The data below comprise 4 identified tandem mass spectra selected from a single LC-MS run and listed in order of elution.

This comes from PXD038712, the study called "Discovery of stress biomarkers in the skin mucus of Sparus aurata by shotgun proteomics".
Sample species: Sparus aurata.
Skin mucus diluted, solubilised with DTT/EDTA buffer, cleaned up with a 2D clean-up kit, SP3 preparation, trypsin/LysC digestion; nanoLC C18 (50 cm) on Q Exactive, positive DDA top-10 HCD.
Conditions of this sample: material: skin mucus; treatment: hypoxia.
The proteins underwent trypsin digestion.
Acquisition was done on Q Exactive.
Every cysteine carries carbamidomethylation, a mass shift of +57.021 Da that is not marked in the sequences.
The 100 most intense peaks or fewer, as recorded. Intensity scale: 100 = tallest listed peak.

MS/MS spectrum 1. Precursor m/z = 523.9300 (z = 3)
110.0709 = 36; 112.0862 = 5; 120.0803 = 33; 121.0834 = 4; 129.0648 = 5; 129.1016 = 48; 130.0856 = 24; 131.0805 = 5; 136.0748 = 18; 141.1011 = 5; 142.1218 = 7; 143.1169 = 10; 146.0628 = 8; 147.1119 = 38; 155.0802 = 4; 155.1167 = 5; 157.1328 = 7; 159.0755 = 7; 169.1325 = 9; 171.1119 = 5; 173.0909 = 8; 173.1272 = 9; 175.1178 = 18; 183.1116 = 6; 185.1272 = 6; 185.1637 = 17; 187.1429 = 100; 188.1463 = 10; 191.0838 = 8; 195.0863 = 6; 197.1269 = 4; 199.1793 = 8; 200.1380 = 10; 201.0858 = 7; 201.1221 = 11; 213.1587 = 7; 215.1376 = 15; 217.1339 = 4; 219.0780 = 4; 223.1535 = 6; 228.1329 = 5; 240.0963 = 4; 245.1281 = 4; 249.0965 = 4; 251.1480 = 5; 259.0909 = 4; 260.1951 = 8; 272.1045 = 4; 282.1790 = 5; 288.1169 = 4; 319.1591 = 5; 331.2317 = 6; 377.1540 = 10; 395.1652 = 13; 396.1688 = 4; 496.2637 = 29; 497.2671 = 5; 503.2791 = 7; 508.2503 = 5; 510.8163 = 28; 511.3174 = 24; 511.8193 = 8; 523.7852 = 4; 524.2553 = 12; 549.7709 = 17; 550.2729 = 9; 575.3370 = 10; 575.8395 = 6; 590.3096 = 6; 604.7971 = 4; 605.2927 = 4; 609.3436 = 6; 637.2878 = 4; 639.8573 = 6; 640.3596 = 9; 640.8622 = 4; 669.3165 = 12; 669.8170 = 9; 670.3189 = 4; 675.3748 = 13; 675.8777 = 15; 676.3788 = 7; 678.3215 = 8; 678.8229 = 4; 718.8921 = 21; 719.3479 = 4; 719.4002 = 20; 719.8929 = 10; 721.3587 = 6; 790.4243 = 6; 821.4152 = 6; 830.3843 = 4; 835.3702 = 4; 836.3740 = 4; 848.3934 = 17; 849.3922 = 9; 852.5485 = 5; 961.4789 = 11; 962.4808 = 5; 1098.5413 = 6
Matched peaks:
mz,ion
110.0709,immonium H
129.1016,y_1-H2O
130.0856,y_1-NH3
147.1119,y_1
187.1429,a_2
188.1463,a_2 isotope
197.1269,b_2-H2O
215.1376,b_2
260.1951,y_2
331.2317,y_3
377.1540,int(EQH-H2O)
395.1652,int(EQH)
396.1688,int(EQH) isotope
503.2791,y_5
508.2503,int(IEQH)
549.7709,y_10++
550.2729,y_10++ isotope
604.7971,y_11-H2O++
605.2927,y_11-NH3++
669.3165,y_12-H2O++
669.8170,y_12-H2O++ isotope
670.3189,y_12-H2O++ 2nd isotope
678.3215,y_12++
678.8229,y_12++ isotope
719.3479,y_7
830.3843,y_8-H2O
848.3934,y_8
849.3922,y_8 isotope
961.4789,y_9
962.4808,y_9 isotope
1098.5413,y_10
Peptide: TIEQHIESEGDALK, probability 98%
Modified residues: none

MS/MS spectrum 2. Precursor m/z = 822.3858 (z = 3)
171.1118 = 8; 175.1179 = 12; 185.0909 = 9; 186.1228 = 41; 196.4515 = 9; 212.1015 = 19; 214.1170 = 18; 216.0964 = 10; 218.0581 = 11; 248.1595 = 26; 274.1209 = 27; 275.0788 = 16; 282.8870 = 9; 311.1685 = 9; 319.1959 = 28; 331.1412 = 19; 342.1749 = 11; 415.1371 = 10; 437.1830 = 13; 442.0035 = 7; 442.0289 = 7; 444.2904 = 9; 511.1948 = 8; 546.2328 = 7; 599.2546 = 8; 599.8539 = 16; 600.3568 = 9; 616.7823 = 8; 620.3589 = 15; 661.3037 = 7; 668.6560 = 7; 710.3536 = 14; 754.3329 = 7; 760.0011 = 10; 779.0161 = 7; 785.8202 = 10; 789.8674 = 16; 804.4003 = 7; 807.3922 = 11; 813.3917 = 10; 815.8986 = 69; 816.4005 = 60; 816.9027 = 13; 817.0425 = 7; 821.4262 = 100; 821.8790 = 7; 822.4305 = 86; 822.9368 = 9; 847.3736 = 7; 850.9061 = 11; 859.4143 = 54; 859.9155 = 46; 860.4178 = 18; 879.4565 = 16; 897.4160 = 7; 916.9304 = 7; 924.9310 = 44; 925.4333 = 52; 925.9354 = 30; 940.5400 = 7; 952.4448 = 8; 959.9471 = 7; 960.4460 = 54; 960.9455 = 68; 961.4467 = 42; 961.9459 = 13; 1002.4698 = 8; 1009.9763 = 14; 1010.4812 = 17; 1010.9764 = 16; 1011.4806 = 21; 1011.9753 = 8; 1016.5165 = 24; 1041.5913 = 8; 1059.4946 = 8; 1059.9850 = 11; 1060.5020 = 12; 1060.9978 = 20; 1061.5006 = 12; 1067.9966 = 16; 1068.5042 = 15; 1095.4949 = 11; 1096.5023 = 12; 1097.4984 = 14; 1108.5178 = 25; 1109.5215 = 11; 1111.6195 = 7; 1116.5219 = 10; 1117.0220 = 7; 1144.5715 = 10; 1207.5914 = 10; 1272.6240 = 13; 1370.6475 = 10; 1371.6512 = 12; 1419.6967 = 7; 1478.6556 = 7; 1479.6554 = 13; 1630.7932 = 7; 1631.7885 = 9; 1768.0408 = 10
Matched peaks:
mz,ion
171.1118,b_2
248.1595,y_2
319.1959,y_3
331.1412,b_3
546.2328,b_5
599.2546,b_6-H2O
620.3589,y_6
710.3536,y_12++
807.3922,y_14-NH3++
815.8986,y_14++
816.4005,y_14++ isotope
816.9027,y_14++ 2nd isotope
850.9061,y_15-NH3++
859.4143,y_15++
859.9155,y_15++ isotope
860.4178,y_15++ 2nd isotope
879.4565,y_8
924.9310,y_16++
925.4333,y_16++ isotope
925.9354,y_16++ 2nd isotope
960.4460,y_17++
960.9455,y_17++ isotope
961.4467,y_17++ 2nd isotope
961.9459,y_17++ 3rd isotope
1002.4698,y_18-NH3++
1016.5165,y_9
1059.4946,y_19-NH3++
1067.9966,y_19++
1068.5042,y_19++ isotope
1144.5715,y_10
1272.6240,y_11
1419.6967,y_12
1630.7932,y_14
1631.7885,y_14 isotope
Peptide: LGCNTAMSPNFQQHCVSTIATK, probability 99%
Modified residues: only the fixed ones
Source protein: Inositol-tetrakisphosphate 1-kinase (ITPK1, A0A671WA26)

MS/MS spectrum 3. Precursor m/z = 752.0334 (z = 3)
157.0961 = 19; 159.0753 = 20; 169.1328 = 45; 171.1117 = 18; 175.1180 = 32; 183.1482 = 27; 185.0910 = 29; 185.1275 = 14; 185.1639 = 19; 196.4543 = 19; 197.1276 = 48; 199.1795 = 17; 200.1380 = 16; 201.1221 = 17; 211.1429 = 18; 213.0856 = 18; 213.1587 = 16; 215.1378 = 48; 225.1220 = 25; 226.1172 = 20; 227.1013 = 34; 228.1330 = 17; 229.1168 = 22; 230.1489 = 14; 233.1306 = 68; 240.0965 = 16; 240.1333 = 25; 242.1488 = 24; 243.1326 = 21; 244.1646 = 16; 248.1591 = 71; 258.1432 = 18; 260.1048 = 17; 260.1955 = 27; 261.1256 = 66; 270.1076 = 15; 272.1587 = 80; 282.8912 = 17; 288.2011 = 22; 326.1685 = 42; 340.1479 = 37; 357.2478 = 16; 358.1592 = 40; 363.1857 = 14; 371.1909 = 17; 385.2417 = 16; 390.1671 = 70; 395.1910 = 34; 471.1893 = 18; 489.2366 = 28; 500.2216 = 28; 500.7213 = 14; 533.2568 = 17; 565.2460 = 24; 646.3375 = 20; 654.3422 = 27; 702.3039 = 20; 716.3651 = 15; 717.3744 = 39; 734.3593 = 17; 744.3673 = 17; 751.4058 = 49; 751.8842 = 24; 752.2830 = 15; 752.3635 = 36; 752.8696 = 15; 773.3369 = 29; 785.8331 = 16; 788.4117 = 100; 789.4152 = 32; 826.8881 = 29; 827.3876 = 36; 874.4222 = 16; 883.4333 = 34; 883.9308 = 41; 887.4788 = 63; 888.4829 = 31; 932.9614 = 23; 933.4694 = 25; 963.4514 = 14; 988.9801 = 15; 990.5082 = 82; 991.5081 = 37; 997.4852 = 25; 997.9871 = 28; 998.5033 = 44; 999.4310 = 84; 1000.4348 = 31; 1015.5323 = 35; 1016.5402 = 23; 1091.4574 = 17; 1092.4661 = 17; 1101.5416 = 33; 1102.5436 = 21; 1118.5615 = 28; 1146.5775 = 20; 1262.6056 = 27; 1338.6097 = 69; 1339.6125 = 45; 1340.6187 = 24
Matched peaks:
mz,ion
197.1276,b_2-CH4SO
230.1489,y_2-H2O
233.1306,a_2
248.1591,y_2
261.1256,b_2
326.1685,b_3-CH4SO
363.1857,y_3
390.1671,b_3
489.2366,b_4
500.2216,y_9++
500.7213,y_9++ isotope
565.2460,y_5
702.3039,y_6
773.3369,y_7
826.8881,y_15++
827.3876,y_15++ isotope
874.4222,y_16-H2O++
883.4333,y_16++
883.9308,y_16++ isotope
932.9614,y_17++
933.4694,y_17++ isotope
988.9801,y_18-NH3++
997.4852,y_18++
997.9871,y_18++ isotope
999.4310,y_9
1000.4348,y_9 isotope
1338.6097,y_12
1339.6125,y_12 isotope
1340.6187,y_12 2nd isotope
Peptide: M(ox)LEVLGEKPELPEAHSDDTK, probability 99%
Modified residues: oxidation on M1
Source protein: Gelsolin (GSN, A0A671U3D8)

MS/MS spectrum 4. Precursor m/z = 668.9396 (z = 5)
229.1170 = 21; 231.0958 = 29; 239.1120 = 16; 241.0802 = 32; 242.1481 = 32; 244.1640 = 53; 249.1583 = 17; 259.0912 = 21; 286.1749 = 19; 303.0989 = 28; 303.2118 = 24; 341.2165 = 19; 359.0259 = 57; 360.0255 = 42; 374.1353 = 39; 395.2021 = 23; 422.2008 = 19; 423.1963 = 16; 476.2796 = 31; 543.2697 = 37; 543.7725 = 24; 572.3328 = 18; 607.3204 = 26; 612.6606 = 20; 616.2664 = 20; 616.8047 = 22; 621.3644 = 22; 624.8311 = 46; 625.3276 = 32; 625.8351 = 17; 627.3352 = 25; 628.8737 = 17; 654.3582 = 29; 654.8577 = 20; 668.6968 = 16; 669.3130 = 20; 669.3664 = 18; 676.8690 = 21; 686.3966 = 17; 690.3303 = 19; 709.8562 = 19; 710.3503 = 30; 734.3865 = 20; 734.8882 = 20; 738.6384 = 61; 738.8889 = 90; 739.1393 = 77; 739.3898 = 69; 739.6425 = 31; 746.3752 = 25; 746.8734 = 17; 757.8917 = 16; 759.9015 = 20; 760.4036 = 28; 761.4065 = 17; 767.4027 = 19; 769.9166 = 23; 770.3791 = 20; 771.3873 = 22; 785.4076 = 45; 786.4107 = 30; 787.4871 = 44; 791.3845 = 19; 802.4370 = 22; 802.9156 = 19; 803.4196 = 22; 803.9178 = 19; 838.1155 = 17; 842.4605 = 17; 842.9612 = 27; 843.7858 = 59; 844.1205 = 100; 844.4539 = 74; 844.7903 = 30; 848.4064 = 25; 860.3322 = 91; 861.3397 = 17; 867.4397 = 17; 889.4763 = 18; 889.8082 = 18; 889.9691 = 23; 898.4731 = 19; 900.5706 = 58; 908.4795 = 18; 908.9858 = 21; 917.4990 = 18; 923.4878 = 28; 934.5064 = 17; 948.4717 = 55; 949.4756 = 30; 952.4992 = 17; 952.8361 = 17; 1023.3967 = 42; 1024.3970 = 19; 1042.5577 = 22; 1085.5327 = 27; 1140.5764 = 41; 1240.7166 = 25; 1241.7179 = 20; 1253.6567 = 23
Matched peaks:
mz,ion
231.0958,a_2
241.0802,b_2-H2O
244.1640,y_2
259.0912,b_2
543.2697,y_9++
543.7725,y_9++ isotope
616.8047,y_10++
709.8562,y_12++
757.8917,b_14-H2O++
767.4027,y_7-H2O
785.4076,y_7
786.4107,y_7 isotope
791.3845,y_13++
843.7858,y_22+++
844.1205,y_22+++ isotope
844.4539,y_22+++ 2nd isotope
844.7903,y_22+++ 3rd isotope
848.4064,y_14++
889.4763,y_23+++
889.8082,y_23+++ isotope
948.4717,y_8
949.4756,y_8 isotope
1085.5327,y_9
Peptide: EEMPSTHPIRLGLALNYSVFHYEIANNPK, probability 90%
Modified residues: none
Source protein: 14-3-3 domain-containing protein (ywhaz, A0A671TNW1)